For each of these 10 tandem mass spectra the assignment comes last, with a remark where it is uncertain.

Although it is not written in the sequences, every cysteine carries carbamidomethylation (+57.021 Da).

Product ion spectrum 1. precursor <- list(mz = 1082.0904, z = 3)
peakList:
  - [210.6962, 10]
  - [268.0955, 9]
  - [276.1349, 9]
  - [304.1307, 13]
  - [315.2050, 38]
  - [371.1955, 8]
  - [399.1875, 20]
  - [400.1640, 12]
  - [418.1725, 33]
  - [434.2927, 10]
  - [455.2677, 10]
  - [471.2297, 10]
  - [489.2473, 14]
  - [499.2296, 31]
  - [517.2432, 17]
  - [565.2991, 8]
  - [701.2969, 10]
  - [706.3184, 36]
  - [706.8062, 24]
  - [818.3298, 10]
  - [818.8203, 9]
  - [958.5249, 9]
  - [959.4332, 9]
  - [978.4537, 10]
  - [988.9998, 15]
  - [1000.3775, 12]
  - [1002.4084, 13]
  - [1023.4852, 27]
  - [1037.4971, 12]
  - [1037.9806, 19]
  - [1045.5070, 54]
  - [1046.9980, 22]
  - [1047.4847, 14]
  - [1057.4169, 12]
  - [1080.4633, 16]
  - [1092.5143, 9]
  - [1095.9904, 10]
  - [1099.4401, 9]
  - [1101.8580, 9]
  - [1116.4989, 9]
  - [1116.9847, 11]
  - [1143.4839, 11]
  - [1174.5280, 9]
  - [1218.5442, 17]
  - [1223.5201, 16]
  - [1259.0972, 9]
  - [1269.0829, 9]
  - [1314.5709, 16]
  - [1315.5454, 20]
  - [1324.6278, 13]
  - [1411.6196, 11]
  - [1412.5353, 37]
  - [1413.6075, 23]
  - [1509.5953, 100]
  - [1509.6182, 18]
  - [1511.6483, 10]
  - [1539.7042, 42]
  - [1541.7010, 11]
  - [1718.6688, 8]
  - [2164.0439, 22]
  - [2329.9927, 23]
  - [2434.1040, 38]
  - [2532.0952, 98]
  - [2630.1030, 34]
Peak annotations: 315.2050 [y3 +PAK], 1000.3775 [y9], 1057.4169 [y10 +G], 1412.5353 [y13 +PEE], 1509.5953 [y14 +P], 1315.5454 [y25(2+)], 1143.4839 [b10], 1511.6483 [b14], 455.2677 [y5-H3PO4], 959.4332 [y10-H3PO4], 1314.5709 [y13-H3PO4], 1411.6196 [y14-H3PO4], 706.3184 [y14-H3PO4(2+)], 818.3298 [y16-H3PO4(2+)], 1002.4084 [y20-H3PO4(2+)], 1080.4633 [y21-H3PO4(2+)], 2329.9927 [y23-H3PO4], 2532.0952 [y25-H3PO4], 304.1307 [b3-H3PO4], 418.1725 [b4-H3PO4], 517.2432 [b5-H3PO4], 1045.5070 [b10-H3PO4], 1223.5201 [b11-NH3], 1718.6688 [b16-NH3]
Proposed peptide: S[Phospho]SFNVSDVARPEAAGS[Phospho]PPEEGGCTEGT[Phospho]PAK
Confidence in the match: uncertain
Other candidates: SS[Phospho]FNVSDVARPEAAGS[Phospho]PPEEGGCTEGT[Phospho]PAK, outside chance; S[Phospho]SFNVSDVARPEAAGS[Phospho]PPEEGGCT[Phospho]EGTPAK, outside chance
Source protein: Rho GTPase-activating protein 45 (ARHGAP45, Q92619)

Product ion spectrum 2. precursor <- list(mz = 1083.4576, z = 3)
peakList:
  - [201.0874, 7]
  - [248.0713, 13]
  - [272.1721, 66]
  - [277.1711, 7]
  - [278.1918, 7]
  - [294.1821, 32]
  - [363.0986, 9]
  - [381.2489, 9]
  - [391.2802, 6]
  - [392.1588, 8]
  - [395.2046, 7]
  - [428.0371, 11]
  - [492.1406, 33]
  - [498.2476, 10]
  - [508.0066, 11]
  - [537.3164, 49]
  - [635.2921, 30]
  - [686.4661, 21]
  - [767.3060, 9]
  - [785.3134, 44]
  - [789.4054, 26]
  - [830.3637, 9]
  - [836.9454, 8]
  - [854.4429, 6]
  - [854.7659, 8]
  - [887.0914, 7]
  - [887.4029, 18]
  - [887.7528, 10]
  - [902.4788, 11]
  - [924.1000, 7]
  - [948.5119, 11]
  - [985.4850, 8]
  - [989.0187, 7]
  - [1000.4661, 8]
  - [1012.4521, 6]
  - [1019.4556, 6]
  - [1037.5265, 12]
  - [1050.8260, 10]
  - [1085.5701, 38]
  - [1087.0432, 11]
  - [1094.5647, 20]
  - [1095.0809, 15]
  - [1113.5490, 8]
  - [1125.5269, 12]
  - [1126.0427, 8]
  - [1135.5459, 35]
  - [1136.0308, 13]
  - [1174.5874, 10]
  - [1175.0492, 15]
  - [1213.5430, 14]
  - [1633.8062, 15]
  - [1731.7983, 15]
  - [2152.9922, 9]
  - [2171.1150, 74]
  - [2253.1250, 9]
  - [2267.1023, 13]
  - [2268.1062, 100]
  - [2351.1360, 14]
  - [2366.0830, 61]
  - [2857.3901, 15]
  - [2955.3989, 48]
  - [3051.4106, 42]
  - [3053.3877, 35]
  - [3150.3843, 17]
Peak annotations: 272.1721 [y2 +PR], 635.2921 [y5 +PVS[Phospho]], 1000.4661 [y8 +IHD], 1113.5490 [y9 +L], 2366.0830 [y20], 248.0713 [b2 +SC], 363.0986 [b3 +D], 492.1406 [b4 +E], 537.3164 [y5-H3PO4], 789.4054 [y7-H3PO4], 395.2046 [y7-H3PO4(2+)], 902.4788 [y8-H3PO4], 836.9454 [y15-H3PO4(2+)], 2268.1062 [y20-H3PO4], 785.3134 [b7-H3PO4], 1213.5430 [b11-H3PO4], 392.1588 [internal-PLT[Phospho]]
Proposed peptide: SCDEPLT[Phospho]PPPHS[Phospho]PTSMLQLIHDPVS[Phospho]PR
Confidence in the match: favoured

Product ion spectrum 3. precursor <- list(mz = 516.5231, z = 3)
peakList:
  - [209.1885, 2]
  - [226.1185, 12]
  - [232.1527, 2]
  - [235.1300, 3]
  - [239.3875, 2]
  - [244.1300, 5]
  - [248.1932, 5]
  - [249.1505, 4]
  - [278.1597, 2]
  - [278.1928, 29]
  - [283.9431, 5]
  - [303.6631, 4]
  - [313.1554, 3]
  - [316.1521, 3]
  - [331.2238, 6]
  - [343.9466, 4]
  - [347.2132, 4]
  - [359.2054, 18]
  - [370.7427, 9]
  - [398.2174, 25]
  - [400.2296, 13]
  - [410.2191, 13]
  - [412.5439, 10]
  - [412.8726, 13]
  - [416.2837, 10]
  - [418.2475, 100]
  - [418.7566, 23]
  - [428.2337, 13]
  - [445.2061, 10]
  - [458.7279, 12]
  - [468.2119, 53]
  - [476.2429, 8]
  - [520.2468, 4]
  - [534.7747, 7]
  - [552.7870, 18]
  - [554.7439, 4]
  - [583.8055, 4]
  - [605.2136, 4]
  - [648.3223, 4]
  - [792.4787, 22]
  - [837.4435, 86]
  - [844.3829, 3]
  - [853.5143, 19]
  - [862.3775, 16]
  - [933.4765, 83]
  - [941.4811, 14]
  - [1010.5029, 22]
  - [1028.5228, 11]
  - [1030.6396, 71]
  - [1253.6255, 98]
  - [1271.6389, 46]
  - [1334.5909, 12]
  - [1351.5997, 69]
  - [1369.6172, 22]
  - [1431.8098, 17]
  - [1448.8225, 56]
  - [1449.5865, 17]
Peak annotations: no ion series assigned
Proposed peptide: unassigned

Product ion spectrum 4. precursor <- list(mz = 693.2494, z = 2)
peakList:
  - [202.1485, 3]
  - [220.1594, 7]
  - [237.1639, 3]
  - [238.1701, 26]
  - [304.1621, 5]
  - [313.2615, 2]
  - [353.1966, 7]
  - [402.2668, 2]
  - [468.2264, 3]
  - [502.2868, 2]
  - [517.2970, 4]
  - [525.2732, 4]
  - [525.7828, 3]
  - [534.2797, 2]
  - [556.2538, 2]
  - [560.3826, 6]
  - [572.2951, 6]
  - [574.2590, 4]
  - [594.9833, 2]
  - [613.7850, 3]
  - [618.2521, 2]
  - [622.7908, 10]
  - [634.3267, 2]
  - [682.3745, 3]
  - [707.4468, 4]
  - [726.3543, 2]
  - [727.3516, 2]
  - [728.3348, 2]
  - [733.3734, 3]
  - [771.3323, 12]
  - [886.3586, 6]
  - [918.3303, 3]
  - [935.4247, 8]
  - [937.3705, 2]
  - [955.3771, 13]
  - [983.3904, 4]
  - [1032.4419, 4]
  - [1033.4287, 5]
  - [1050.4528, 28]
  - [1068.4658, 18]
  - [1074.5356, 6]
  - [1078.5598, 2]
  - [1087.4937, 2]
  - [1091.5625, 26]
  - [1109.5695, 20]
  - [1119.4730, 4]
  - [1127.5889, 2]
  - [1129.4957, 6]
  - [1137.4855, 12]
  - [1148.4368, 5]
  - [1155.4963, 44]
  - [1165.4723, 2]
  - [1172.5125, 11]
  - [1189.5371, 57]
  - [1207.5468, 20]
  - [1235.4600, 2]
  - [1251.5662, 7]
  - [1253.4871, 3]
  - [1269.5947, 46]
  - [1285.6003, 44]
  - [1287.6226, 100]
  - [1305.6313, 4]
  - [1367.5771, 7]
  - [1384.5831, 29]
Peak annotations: 572.2951 [y4]
Proposed peptide: S[Phospho]RS[Phospho]RS[Phospho]PHYR
Confidence in the match: uncertain

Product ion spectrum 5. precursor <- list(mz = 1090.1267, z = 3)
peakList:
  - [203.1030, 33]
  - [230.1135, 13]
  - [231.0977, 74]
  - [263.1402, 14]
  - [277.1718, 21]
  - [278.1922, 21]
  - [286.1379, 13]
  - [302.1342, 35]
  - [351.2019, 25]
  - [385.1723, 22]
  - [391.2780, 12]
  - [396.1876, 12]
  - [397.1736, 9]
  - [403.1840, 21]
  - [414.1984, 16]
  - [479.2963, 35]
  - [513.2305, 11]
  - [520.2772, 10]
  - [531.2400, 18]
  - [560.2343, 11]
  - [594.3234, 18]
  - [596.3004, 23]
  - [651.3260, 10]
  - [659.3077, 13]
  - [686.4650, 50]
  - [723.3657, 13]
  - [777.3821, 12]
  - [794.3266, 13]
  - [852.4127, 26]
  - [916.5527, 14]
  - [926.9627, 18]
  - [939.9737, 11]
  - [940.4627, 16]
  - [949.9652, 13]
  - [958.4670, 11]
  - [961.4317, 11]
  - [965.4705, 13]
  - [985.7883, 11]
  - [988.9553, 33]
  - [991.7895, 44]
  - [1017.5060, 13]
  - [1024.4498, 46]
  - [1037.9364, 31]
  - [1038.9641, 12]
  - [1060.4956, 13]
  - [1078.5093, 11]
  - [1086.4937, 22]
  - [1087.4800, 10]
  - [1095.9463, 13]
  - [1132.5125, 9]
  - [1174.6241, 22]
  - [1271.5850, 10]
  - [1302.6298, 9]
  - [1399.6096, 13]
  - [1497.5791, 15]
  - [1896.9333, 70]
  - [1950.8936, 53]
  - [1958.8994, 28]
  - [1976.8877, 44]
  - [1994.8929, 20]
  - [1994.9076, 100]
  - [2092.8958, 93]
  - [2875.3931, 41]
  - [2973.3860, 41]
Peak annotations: 351.2019 [y3 +GFK], 479.2963 [y4 +K], 594.3234 [y5 +D], 723.3657 [y6 +E], 852.4127 [y7 +E], 1497.5791 [y12], 1095.9463 [y19(2+)], 231.0977 [b2 +TE], 302.1342 [b3 +A], 403.1840 [b4 +T], 531.2400 [b5 +Q], 1078.5093 [b10], 1399.6096 [y12-H3PO4], 2092.8958 [y19-H3PO4], 385.1723 [b4-H2O], 513.2305 [b5-H2O], 961.4317 [b9-H2O], 1060.4956 [b10-H2O], 203.1030 [a2], 230.1135 [internal-AGT], 286.1379 [internal-GLD], 414.1984 [internal-QGLD]
Proposed peptide: TEATQGLDYVPSAGTIS[Phospho]PTS[Phospho]S[Phospho]LEEDKGFK
Confidence in the match: uncertain
Other candidates: TEATQGLDYVPSAGTIS[Phospho]PT[Phospho]SS[Phospho]LEEDKGFK, outside chance; TEATQGLDYVPSAGTIS[Phospho]PT[Phospho]S[Phospho]SLEEDKGFK, outside chance

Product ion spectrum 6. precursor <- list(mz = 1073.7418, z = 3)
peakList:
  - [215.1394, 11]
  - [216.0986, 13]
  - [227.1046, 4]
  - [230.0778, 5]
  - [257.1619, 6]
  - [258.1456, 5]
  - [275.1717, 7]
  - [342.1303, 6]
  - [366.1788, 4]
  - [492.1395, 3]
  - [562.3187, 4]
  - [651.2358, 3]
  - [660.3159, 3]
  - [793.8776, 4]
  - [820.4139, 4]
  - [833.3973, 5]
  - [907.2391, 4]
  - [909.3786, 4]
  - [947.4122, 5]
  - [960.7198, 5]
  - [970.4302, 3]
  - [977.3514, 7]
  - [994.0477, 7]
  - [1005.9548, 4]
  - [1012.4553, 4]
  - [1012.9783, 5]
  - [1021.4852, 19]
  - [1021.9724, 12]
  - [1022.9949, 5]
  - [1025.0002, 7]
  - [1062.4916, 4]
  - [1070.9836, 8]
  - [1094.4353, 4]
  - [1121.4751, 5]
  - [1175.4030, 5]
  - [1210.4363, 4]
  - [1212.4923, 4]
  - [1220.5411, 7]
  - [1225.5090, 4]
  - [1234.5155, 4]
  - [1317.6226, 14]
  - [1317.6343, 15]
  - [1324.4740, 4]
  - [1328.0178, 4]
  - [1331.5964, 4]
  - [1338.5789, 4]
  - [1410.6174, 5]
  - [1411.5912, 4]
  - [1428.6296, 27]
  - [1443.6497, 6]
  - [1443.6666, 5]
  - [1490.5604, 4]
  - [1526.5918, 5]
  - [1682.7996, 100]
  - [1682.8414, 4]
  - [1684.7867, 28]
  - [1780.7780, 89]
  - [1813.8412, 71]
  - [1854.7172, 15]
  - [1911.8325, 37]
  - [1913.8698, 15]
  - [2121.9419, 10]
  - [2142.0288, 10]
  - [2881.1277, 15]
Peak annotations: 275.1717 [y2 +QK], 562.3187 [y5 +SSI], 820.4139 [y7 +EE], 1317.6226 [y11], 1780.7780 [y15], 1911.8325 [y16 +M], 1005.9548 [y17(2+) +V], 216.0986 [b2 +NT], 257.1619 [y2-H2O], 258.1456 [y2-NH3], 1682.7996 [y15-H3PO4], 1813.8412 [y16-H3PO4], 947.4122 [y16-H2O(2+)], 2121.9419 [y18-H2O], 1021.4852 [y18-H3PO4(2+)], 1210.4363 [b11-H3PO4], 230.0778 [internal-DN]
Proposed peptide: NTSS[Phospho]DNS[Phospho]DVEVMPAQS[Phospho]PREDEESSIQK
Confidence in the match: outside chance
Other candidates: NTS[Phospho]S[Phospho]DNSDVEVMPAQS[Phospho]PREDEESSIQK, outside chance; NTS[Phospho]SDNS[Phospho]DVEVMPAQS[Phospho]PREDEESSIQK, outside chance
Source protein: Chromodomain-helicase-DNA-binding protein 8 (CHD8, Q9HCK8)

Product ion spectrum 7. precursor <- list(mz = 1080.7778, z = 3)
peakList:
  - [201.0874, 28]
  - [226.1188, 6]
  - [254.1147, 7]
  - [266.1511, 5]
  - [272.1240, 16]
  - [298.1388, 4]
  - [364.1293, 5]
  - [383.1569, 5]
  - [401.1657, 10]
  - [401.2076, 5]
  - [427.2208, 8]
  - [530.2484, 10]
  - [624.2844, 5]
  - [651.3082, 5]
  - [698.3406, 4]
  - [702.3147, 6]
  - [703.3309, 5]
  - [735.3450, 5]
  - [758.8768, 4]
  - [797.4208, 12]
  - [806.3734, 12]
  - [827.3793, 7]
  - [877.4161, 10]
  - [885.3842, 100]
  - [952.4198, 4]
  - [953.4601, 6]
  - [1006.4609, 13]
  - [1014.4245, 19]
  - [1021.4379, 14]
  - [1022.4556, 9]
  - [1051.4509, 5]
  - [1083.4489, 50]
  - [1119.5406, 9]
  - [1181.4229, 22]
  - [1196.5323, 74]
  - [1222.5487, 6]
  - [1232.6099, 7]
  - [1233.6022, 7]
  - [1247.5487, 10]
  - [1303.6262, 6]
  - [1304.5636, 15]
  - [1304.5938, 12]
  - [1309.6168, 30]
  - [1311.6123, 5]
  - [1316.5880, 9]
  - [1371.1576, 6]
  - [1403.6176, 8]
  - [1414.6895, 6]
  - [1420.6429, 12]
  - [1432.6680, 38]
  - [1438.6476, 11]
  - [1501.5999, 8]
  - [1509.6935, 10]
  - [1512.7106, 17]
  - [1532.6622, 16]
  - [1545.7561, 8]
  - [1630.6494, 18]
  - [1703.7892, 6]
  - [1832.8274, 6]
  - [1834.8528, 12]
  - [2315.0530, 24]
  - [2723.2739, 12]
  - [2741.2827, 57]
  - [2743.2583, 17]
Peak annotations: 797.4208 [y7], 1051.4509 [y9 +SS[Phospho]], 1247.5487 [y11 +PV], 624.2844 [y11(2+)], 702.3147 [b7], 952.4198 [b9 +SY], 1501.5999 [b14], 1630.6494 [b15 +E], 953.4601 [y9-H3PO4], 1316.5880 [y12-H3PO4], 1512.7106 [y14-H3PO4], 1021.4379 [b10-H3PO4], 1304.5636 [b13-H3PO4], 1403.6176 [b14-H3PO4], 1532.6622 [b15-H3PO4]
Proposed peptide: SLGYHGSSYS[Phospho]PEGVEPVS[Phospho]PVSS[Phospho]PSLTHDK
Confidence in the match: uncertain
Other candidates: SLGYHGSSYS[Phospho]PEGVEPVS[Phospho]PVS[Phospho]SPSLTHDK, outside chance; S[Phospho]LGYHGSSYSPEGVEPVS[Phospho]PVSS[Phospho]PSLTHDK, outside chance
Source protein: Nuclear receptor corepressor 2 (NCOR2, Q9Y618)

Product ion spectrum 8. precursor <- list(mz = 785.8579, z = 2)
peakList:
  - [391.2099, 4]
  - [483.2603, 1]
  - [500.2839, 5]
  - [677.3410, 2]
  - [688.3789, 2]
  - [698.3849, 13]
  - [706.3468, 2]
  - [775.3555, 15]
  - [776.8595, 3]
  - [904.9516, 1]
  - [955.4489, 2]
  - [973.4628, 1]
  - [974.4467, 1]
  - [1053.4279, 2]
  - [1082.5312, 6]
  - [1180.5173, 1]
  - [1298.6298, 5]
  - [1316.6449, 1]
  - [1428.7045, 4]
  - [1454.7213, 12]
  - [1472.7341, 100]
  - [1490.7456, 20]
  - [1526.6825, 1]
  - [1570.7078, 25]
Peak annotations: 500.2839 [y4], 698.3849 [y6 +PT], 1180.5173 [y10], 391.2099 [b3 +FSR], 483.2603 [y4-NH3], 1082.5312 [y10-H3PO4], 775.3555 [b7-H3PO4], 973.4628 [b9-H3PO4], 1053.4279 [b9-H2O], 1298.6298 [b12-H3PO4], 776.8595 [parent-H2O(2+)], 1570.7078 [parent]
Proposed peptide: FSRPSMS[Phospho]PTPLDR
Confidence in the match: probable
Mods: phosphorylation on S7 | Mass error: +0.1 ppm | Bond coverage: 3 of 12 | Source protein: Serine/arginine repetitive matrix protein 2 (SRRM2, Q9UQ35) | Specificity: one end was not made by the enzyme

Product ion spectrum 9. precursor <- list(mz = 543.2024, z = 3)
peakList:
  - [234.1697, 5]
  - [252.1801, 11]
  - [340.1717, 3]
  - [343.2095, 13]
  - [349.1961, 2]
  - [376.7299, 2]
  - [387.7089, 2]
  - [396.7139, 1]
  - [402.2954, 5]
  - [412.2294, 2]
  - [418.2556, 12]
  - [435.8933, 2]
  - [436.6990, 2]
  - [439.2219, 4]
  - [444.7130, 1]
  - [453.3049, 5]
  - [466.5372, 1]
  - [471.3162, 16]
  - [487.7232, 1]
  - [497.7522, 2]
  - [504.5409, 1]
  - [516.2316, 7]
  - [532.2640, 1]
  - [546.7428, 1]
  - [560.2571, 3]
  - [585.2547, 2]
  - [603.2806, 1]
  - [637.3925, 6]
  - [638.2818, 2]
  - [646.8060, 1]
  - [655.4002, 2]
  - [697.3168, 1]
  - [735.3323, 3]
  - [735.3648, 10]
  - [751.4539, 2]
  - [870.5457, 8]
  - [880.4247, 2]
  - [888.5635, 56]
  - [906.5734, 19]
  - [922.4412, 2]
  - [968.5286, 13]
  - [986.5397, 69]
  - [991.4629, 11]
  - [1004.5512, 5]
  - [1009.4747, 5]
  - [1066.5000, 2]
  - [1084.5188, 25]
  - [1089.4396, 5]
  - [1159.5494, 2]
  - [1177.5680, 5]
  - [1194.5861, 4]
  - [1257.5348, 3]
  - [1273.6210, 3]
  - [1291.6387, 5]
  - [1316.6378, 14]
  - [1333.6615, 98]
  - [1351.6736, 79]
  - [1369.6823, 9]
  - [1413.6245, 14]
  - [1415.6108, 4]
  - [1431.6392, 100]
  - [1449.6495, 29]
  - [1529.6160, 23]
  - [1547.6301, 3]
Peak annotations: 343.2095 [y3 +PAR], 412.2294 [y4-H3PO4], 735.3323 [y6-H3PO4], 436.6990 [y7-H3PO4(2+)], 546.7428 [y9-H3PO4(2+)], 340.1717 [b4-H3PO4], 560.2571 [b6-H3PO4], 697.3168 [b7-H3PO4]
Proposed peptide: RGGS[Phospho]GYHS[Phospho]RS[Phospho]PAR
Confidence in the match: probable
Mods: phosphorylation on S4, phosphorylation on S8 and phosphorylation on S10 | Mass error: -0.1 ppm | Bond coverage: 1 of 12 | Source protein: Serine/arginine repetitive matrix protein 2 (SRRM2, Q9UQ35)

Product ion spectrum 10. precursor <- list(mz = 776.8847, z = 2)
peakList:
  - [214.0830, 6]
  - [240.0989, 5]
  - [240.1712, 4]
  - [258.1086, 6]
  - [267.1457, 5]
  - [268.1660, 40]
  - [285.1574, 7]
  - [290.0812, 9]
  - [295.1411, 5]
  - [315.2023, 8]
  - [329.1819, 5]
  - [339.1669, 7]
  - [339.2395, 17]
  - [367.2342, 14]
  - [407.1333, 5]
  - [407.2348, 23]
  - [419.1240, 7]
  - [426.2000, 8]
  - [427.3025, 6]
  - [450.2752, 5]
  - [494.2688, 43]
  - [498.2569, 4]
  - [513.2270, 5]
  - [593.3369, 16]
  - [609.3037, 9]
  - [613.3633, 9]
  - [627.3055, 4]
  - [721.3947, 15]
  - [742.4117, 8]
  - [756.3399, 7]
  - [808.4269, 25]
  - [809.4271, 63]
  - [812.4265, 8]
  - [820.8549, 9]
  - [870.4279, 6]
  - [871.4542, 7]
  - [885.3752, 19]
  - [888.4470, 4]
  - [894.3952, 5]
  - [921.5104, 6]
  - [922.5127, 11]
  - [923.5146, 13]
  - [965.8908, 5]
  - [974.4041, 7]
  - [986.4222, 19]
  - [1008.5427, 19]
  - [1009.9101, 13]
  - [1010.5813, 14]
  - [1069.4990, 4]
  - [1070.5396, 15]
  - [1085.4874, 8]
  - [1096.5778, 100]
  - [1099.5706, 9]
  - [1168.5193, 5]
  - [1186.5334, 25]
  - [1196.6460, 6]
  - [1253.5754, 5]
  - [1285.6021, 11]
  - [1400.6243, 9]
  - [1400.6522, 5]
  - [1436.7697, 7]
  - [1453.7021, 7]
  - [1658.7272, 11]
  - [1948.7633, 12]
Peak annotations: 315.2023 [y3 +PAK], 885.3752 [y8], 986.4222 [y9 +T], 1085.4874 [y10 +V], 1186.5334 [y11 +T], 1285.6021 [y12 +V], 268.1660 [b3 +PGL], 367.2342 [b4 +V], 888.4470 [y9-H3PO4], 1168.5193 [y11-H2O], 450.2752 [b5-H2O], 240.1712 [a3], 339.2395 [a4]
Proposed peptide: PGLVTVTSSQST[Phospho]PAK
Confidence in the match: uncertain
Other candidates: PGLVTVTSSQS[Phospho]TPAK, outside chance; PGLVTVTS[Phospho]SQSTPAK, outside chance; PGLVTVTSS[Phospho]QSTPAK, outside chance
Source protein: Denticleless protein homolog (DTL, Q9NZJ0)

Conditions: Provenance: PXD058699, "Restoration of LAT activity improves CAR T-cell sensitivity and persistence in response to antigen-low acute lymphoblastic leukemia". The biological source of the sample is Homo sapiens. The protein sample was treated with trypsin for digestion. The instrument in this experiment was Q Exactive HF-X. Multiply charged fragments may be listed at their singly charged m/z, since the data were charge-deconvoluted.